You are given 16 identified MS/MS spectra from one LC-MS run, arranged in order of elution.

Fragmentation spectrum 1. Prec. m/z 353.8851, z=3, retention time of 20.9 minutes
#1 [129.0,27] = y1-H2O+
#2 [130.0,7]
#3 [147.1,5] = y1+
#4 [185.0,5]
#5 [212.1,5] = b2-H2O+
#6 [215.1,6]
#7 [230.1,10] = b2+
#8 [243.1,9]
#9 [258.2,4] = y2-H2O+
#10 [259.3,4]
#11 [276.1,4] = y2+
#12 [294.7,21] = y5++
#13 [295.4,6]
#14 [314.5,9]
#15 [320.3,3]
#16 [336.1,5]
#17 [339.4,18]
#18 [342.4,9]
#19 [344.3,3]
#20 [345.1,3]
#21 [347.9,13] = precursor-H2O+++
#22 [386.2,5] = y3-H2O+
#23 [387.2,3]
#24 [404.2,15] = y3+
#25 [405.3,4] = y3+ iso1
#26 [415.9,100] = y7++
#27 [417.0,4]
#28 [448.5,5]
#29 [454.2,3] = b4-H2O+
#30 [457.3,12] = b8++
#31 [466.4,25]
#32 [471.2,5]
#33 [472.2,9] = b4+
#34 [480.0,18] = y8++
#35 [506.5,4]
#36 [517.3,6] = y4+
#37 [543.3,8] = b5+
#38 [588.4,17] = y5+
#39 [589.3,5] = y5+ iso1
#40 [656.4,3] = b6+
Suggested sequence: TKLEAIKEK 0.99
Share of listed intensity explained: 69%
Protein match: Iron complex transport system substrate-binding protein (HNR31_000026, A0A7V9Z3A2)
Location: 186-194
Precursor neutral mass: 1058.633 Da

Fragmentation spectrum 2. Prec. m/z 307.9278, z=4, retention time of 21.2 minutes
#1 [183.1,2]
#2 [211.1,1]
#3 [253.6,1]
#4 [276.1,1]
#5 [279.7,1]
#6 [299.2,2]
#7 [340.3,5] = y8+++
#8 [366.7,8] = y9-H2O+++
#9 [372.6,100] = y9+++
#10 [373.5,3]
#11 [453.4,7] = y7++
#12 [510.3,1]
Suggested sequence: LPITEKDKER 0.90
Share of listed intensity explained: 90%
Protein match: Probable cytosol aminopeptidase (pepA, A0A7V9Z7X7)
Location: 415-424
Precursor neutral mass: 1227.682 Da

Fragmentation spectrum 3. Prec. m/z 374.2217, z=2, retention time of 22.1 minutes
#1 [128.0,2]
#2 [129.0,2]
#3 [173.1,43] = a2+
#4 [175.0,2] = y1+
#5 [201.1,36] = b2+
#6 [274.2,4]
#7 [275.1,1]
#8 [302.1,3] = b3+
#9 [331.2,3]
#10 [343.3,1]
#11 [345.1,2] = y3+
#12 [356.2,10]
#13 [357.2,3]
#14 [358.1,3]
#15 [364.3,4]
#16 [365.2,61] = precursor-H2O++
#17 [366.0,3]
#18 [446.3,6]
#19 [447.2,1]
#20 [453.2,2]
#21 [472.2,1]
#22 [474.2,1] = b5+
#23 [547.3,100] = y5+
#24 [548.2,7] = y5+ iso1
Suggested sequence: TVTTAVR 0.99
Share of listed intensity explained: 85%
Protein match: GTP cyclohydrolase 1 (folE, A0A7V9Z6M0)
Location: 163-169
Precursor neutral mass: 746.429 Da

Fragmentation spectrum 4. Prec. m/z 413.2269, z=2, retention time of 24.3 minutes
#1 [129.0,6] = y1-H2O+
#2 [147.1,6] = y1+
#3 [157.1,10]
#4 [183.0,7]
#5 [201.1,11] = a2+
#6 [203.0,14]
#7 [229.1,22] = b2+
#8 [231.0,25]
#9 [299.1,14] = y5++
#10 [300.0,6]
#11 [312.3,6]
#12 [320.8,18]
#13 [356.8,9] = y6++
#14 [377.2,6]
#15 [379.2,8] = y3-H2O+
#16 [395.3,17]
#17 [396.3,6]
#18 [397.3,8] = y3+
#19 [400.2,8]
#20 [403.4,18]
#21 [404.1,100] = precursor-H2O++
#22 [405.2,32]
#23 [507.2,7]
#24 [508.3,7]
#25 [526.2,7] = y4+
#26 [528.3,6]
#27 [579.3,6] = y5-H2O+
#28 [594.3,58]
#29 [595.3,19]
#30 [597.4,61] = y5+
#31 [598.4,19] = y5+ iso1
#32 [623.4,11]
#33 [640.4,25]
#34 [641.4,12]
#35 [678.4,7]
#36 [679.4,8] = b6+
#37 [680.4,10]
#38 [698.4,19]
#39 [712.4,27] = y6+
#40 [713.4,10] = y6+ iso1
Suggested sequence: IDAELHK 0.99
Share of listed intensity explained: 48%
Protein match: Nonribosomal peptide synthetase DhbF (HNR31_002825, A0A7V9Z8P6)
Location: 1283-1289
Precursor neutral mass: 824.439 Da

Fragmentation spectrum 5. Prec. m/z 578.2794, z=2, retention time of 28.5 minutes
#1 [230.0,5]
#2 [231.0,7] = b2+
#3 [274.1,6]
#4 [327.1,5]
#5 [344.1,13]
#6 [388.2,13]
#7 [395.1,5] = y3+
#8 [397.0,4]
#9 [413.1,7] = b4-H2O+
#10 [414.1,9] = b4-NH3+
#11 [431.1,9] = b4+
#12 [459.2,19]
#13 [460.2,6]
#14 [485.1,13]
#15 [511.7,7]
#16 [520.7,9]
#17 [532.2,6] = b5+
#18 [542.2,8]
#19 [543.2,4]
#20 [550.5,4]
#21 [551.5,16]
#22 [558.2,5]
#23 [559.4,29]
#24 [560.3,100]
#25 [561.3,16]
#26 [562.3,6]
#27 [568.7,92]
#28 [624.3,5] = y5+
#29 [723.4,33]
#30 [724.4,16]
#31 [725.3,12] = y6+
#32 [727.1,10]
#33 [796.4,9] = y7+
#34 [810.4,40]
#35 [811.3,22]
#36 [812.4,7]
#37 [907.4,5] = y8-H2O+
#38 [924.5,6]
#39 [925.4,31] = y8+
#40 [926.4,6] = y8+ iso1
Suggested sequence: TEEATTQTFK 0.90
Share of listed intensity explained: 18%
Protein match: Iron complex transport system substrate-binding protein (HNR31_002024, A0A7V9Z752)
Location: 41-50
Precursor neutral mass: 1154.544 Da

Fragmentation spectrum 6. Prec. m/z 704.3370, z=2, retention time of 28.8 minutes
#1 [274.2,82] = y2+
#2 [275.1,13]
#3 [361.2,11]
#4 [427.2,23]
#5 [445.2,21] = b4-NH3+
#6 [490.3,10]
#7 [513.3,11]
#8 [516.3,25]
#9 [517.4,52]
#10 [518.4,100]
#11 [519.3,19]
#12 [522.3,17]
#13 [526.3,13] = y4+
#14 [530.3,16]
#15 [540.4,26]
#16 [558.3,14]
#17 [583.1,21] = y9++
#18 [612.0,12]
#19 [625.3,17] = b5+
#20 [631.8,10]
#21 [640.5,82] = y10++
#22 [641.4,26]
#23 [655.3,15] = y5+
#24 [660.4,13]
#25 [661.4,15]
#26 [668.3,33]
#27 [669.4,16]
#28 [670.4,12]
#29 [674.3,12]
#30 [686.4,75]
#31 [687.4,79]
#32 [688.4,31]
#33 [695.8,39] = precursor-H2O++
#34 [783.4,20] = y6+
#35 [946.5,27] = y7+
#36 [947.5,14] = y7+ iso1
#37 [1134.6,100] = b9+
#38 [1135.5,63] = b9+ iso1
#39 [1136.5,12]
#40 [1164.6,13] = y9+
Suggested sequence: KDAFYQEHDVR 0.99
Share of listed intensity explained: 43%
Protein match: Dihydrolipoyllysine-residue succinyltransferase component of 2-oxoglutarate dehydrogenase complex (HNR31_002983, A0A7W0BZM2)
Location: 231-241
Precursor neutral mass: 1406.659 Da

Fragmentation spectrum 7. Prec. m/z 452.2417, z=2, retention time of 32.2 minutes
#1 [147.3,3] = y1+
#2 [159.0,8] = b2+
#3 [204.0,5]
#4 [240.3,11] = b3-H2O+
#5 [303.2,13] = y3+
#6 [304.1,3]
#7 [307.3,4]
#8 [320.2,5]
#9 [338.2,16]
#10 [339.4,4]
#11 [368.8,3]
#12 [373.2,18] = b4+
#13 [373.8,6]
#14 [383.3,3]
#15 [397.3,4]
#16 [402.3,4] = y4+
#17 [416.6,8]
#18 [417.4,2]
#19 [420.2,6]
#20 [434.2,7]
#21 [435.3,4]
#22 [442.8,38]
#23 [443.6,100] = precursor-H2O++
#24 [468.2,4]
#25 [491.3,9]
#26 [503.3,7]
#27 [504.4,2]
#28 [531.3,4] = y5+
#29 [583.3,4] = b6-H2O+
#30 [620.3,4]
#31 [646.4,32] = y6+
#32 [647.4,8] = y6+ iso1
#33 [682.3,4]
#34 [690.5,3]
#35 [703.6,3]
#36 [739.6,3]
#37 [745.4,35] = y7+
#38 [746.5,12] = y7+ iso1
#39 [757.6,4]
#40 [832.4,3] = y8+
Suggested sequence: ASVDEVGVK 0.99
Share of listed intensity explained: 62%
Protein match: Oligopeptide transport system substrate-binding protein (HNR31_002944, A0A7V9Z8X6)
Location: 158-166
Precursor neutral mass: 902.469 Da

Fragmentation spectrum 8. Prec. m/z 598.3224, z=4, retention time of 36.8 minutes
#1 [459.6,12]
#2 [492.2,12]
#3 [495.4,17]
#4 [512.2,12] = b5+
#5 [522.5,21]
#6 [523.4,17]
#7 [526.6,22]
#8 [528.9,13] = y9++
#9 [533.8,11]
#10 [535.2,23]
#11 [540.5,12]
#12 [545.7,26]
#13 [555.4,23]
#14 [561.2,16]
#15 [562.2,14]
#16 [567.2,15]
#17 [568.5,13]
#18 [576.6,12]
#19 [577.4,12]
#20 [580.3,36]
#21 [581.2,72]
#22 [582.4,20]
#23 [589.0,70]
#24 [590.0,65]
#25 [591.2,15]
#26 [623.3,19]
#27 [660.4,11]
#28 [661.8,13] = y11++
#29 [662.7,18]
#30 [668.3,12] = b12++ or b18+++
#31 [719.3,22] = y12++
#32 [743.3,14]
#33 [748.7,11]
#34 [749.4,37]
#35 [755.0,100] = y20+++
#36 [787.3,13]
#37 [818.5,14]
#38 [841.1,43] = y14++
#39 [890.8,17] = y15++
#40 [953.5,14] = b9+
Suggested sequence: KGNIVVVDKDEHPRPDTTLEK 0.99
Share of listed intensity explained: 26%
Protein match: acetyl-CoA C-acyltransferase (HNR31_001949, A0A7V9Z701)
Location: 215-235
Precursor neutral mass: 2389.260 Da

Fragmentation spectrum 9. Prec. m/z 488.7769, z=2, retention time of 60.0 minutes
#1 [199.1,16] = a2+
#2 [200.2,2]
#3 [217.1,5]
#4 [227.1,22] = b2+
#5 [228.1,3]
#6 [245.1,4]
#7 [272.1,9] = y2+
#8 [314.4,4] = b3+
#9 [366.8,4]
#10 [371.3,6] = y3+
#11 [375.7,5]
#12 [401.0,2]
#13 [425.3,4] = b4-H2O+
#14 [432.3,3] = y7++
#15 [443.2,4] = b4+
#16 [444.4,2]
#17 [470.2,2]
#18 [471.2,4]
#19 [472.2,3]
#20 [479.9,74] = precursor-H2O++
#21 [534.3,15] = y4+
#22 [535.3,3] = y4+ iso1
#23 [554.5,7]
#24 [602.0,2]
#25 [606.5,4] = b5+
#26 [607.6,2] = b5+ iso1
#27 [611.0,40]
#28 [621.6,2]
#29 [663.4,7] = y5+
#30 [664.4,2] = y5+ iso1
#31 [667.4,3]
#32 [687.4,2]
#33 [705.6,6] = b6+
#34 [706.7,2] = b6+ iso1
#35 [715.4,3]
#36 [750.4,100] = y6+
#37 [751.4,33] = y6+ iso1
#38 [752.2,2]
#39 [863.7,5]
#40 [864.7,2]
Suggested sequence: ILSEYVPR 0.99
Share of listed intensity explained: 76%
Protein match: Nonribosomal peptide synthetase DhbF (HNR31_002825, A0A7V9Z8P6)
Location: 2309-2316
Precursor neutral mass: 975.539 Da

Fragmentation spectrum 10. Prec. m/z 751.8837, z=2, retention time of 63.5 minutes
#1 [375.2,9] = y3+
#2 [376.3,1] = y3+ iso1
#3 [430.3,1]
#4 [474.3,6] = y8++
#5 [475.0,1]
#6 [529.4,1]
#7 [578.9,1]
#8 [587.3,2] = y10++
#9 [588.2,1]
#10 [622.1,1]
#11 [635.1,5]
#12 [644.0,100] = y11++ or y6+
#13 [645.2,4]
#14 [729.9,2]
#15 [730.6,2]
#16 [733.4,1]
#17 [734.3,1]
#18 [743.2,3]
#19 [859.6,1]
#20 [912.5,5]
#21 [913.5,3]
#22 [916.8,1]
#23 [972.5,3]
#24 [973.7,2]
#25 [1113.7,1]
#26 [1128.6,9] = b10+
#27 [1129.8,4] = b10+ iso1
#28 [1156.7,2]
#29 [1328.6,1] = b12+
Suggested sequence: TDLPEFRPGDTVR 0.90
Share of listed intensity explained: 76%
Protein match: Large ribosomal subunit protein bL19 (rplS, A0A7W0BXH4)
Location: 16-28
Precursor neutral mass: 1501.753 Da

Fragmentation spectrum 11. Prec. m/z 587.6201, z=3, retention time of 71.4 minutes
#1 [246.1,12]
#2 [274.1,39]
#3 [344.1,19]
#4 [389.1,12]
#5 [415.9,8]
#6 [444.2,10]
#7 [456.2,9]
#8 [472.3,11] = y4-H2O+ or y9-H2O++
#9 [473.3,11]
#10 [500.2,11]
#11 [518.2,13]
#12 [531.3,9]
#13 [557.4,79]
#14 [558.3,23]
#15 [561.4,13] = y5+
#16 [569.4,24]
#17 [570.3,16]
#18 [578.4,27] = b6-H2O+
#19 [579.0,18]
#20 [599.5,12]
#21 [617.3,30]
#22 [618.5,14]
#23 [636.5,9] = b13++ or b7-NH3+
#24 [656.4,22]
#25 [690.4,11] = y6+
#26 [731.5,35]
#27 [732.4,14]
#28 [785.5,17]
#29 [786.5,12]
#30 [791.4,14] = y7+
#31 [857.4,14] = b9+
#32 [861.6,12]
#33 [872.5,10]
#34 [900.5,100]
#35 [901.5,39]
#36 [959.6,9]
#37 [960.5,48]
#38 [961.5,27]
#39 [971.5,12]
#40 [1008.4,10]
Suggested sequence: APQGNQGFGLTEADLDK 0.90
Share of listed intensity explained: 12%
Protein match: Aconitate hydratase (HNR31_003237, A0A7V9Z9G2)
Location: 402-418
Precursor neutral mass: 1759.838 Da

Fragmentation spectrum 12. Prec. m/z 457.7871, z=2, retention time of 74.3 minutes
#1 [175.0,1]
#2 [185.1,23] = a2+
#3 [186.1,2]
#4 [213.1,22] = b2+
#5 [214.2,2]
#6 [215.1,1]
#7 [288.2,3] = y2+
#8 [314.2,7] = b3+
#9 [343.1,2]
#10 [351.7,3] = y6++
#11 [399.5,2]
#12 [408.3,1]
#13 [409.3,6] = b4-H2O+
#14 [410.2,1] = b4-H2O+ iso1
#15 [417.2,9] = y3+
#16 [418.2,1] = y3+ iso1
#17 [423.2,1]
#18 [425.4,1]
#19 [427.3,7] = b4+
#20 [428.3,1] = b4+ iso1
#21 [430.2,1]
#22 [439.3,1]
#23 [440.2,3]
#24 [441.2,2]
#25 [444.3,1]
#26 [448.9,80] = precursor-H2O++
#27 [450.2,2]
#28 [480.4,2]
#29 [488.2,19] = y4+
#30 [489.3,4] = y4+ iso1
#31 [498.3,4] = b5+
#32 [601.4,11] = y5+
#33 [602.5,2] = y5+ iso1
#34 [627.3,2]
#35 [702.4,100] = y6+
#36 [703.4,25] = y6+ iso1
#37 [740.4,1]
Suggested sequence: VITLAEIR 0.99
Share of listed intensity explained: 92%
Protein match: Electron transfer flavoprotein alpha subunit (HNR31_000485, A0A7V9Z4B6)
Location: 5-12
Precursor neutral mass: 913.560 Da

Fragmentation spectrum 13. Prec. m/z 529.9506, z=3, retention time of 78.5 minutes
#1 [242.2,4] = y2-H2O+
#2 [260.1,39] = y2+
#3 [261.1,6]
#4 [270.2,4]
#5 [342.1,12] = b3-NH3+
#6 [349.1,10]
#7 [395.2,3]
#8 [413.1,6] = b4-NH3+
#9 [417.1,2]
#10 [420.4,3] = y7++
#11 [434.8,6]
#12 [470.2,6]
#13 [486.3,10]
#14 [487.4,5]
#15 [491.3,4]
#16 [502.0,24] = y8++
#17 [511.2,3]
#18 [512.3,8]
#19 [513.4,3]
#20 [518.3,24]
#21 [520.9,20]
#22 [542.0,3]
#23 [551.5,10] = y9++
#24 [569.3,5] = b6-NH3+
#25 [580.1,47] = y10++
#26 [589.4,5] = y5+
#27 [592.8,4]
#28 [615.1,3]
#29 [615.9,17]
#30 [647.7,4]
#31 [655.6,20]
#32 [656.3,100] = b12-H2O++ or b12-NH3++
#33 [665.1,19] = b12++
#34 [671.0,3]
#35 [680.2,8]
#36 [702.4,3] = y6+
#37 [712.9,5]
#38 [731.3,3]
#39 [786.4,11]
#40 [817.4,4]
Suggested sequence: QTEAGVYHLTLDIK 0.99
Share of listed intensity explained: 58%
Protein match: Triacylglycerol esterase/lipase EstA (Alpha/beta hydrolase family) (HNR31_000822, A0A7V9Z4R9)
Location: 479-492
Precursor neutral mass: 1586.830 Da

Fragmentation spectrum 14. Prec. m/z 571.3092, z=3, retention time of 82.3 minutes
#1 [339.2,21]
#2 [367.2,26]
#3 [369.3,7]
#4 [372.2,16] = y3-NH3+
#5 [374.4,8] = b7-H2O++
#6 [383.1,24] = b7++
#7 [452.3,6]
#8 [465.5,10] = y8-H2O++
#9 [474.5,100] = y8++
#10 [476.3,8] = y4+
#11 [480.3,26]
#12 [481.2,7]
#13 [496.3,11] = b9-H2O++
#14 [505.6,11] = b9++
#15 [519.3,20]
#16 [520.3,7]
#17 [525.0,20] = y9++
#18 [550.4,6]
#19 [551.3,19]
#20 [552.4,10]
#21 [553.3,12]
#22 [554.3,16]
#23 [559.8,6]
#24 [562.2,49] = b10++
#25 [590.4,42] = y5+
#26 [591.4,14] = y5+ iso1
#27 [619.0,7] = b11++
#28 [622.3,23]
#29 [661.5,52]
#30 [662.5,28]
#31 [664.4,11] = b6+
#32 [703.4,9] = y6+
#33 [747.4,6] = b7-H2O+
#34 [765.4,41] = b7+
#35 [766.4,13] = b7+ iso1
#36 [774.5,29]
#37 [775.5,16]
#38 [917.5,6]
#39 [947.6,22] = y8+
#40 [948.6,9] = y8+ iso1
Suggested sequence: LHGQEVTPFLNSLTR 0.90
Share of listed intensity explained: 56%
Protein match: Lipoteichoic acid synthase (HNR31_003117, A0A7V9Z954)
Location: 274-288
Precursor neutral mass: 1710.906 Da

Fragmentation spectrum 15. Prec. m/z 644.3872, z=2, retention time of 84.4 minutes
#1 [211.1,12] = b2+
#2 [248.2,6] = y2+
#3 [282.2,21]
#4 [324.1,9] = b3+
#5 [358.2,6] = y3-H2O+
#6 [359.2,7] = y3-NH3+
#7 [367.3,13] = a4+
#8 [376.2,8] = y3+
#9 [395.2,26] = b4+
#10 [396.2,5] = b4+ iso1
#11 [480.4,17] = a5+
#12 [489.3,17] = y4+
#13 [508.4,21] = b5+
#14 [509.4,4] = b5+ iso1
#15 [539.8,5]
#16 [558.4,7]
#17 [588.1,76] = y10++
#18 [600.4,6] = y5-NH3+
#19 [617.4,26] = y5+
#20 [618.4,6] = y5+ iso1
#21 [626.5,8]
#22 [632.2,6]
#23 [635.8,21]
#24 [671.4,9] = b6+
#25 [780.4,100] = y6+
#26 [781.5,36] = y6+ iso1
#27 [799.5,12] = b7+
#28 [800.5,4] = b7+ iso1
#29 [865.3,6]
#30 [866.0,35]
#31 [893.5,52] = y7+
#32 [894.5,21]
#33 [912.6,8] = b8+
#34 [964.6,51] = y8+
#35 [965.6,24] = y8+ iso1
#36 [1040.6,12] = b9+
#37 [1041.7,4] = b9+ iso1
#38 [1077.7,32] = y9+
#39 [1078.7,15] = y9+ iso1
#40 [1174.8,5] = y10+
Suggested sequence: LPLALYQIQTK 0.99
Share of listed intensity explained: 83%
Protein match: Proline--tRNA ligase (proS, A0A7W0BYY8)
Location: 128-138
Precursor neutral mass: 1286.760 Da

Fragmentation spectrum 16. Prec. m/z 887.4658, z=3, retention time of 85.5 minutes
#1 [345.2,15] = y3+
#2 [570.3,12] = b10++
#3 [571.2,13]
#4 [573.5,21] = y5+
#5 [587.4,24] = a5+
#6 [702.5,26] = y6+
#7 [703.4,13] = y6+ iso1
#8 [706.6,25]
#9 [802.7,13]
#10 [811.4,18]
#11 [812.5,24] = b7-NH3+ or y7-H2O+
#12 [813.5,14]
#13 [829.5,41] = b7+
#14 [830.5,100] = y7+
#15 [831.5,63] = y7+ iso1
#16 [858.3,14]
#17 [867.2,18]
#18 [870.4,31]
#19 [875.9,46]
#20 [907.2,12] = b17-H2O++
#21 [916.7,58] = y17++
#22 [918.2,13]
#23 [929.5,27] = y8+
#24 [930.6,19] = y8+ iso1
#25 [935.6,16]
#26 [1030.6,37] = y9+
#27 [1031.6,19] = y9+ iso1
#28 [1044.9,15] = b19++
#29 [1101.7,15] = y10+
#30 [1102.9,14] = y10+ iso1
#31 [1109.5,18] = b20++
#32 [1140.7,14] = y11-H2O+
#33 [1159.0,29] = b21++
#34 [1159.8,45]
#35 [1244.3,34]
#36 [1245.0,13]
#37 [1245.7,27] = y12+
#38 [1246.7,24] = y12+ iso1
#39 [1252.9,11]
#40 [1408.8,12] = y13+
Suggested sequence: ELKDETLPNVLYSGATVQEEVGLR 0.99
Share of listed intensity explained: 68%
Protein match: Putative aminopeptidase FrvX (HNR31_000603, A0A7W0BYV3)
Location: 194-217
Precursor neutral mass: 2659.376 Da

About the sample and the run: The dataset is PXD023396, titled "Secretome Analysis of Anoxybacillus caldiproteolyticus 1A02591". The sample originates from Thermaerobacillus caldiproteolyticus. Recorded for this sample: strain: 1A02591; material: culture supernatant (secretome); medium: casein medium (0.3% casein, 0.2% yeast extract, artificial seawater, pH 7.5); time: 12 h growth at 55°C; extract: TCA/acetone precipitated proteins, trypsin digest; genome: JAEILW000000000. The proteins had been digested by trypsin. Spectra were acquired by CID fragmentation; the instrument was LTQ Orbitrap Elite. Fragment masses are of low resolution, good to about 0.5 m/z.